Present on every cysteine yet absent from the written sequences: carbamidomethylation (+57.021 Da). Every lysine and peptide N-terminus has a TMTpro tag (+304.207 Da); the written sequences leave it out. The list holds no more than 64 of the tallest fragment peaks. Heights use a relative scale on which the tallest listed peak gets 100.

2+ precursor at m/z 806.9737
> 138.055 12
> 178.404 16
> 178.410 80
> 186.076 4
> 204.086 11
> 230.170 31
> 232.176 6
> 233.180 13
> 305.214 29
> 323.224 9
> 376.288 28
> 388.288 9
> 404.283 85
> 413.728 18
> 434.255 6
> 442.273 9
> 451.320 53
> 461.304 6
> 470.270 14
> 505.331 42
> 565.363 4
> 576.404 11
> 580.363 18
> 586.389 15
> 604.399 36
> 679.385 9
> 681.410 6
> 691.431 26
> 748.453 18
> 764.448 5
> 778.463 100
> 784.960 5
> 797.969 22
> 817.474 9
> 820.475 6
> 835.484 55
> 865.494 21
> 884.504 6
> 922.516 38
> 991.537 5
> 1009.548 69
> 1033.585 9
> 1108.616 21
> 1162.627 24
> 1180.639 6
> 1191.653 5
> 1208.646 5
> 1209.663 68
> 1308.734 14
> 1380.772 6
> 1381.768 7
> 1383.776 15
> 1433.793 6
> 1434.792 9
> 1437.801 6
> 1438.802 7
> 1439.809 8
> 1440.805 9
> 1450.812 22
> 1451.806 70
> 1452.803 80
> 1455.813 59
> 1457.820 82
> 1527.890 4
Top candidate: VTVSGSPTEK (99%)
Error: -0.0 ppm
Explained intensity: 54%
Backbone bonds with an ion: 9 of 9
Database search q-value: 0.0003
Species: Homo sapiens
Observed mass: 1611.933 Da
Residues the ladder does not order: none
Peak labels:
m/z 778.463: y4
m/z 404.283: b1
m/z 1009.548: y7
m/z 1209.663: y9
m/z 835.484: b6
m/z 451.320: y1
m/z 505.331: b2
m/z 922.516: y6
m/z 604.399: b3
m/z 305.214: whole tag
m/z 376.288: a1
m/z 691.431: b4
m/z 1162.627: b9
m/z 797.969: precursor-H2O++
m/z 1108.616: y8
m/z 865.494: y5
m/z 748.453: b5
m/z 580.363: y2
m/z 586.389: b3-H2O
m/z 576.404: a3
m/z 1033.585: b8
m/z 817.474: b6-H2O
m/z 681.410: y3
m/z 1191.653: y9-H2O
m/z 991.537: y7-H2O

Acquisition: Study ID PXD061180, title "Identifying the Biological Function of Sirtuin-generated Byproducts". The sample derives from Homo sapiens. Experimental condition: strain: HCT116; material: cell lysate; extract: soluble fraction after 48-58 °C heat gradient; multiplexed treatments: water control, O-acetyl-ADP-ribose, ADP-ribose, nicotinamide, NAD, AMP (1 mM each). Digestion was done with trypsin. Setup: Orbitrap Fusion Lumos, HCD.